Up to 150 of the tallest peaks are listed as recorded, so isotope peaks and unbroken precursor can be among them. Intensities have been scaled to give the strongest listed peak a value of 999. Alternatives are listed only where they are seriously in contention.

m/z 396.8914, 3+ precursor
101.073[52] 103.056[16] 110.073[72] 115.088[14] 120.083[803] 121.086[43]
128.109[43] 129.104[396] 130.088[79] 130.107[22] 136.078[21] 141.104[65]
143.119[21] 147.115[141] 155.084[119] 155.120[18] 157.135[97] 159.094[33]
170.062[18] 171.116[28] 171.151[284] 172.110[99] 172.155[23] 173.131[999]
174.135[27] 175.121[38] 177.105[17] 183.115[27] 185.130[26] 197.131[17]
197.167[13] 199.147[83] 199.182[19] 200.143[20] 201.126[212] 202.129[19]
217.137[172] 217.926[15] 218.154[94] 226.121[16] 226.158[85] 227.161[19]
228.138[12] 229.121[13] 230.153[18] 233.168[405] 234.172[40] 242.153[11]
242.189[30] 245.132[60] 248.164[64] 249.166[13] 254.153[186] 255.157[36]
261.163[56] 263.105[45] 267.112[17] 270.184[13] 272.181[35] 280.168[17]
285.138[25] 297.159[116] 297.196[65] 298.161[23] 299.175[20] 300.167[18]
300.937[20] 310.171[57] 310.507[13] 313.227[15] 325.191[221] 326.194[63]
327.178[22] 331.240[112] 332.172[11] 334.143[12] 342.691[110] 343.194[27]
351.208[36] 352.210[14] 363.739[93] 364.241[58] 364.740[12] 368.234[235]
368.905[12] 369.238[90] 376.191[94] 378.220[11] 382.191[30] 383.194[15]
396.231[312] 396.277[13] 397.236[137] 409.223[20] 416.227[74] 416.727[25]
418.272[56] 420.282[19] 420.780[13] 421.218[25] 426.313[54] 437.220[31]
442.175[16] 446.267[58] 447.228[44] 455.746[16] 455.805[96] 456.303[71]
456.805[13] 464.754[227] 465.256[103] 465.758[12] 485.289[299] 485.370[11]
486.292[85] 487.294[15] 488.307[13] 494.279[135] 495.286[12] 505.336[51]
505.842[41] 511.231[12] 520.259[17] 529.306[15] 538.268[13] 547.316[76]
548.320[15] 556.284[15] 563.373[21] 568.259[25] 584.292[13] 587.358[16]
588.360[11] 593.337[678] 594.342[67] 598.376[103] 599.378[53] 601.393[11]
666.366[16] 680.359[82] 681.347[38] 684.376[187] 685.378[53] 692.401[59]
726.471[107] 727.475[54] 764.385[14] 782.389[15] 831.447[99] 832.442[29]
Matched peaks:
Imm-H	110.073
Imm-F	120.083
Imm-F isotope	121.086
y1-H2O	129.104
y1-NH3	130.088
y1-H2O isotope	130.107
y1	147.115
y4-NH3^2+	201.126
y2-H2O	230.153
a2	233.168
a2 isotope	234.172
y2	248.164
y2 isotope	249.166
b2	261.163
y8^3+	310.171
y8^3+ isotope	310.507
y6^2+	342.691
y6^2+ isotope	343.194
internal PFH	382.191
internal PFH isotope	383.194
y7^2+	416.227
y7^2+ isotope	416.727
y4	418.272
internal HEGL	437.220
y8-H2O^2+	455.746
y8^2+	464.754
y8^2+ isotope	465.256
y8^2+ 2nd isotope	465.758
y5-H2O	529.306
y5	547.316
y5 isotope	548.320
internal PFHEG	568.259
y6-H2O	666.366
internal PFHEGL	681.347
y6	684.376
y6 isotope	685.378
y7	831.447
Putative peptide: FLPFHEGLTK
Posterior probability: 0.99
Mods: none
Theoretical neutral mass: 1187.6339 Da
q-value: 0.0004
Protein: endopeptidase La (RAK27_16835, A0AAW9K6K3)
Location: 76-85
Precursor neutral mass: 1187.652 Da
Residues the ladder does not order: F1-L2, G7-L8

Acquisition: Experimental condition: material: bacterial cells; medium: meat simulation medium; time: exponential growth phase. Enzyme: trypsin. Acquisition details: instrument Q Exactive HF-X, fragmentation HCD.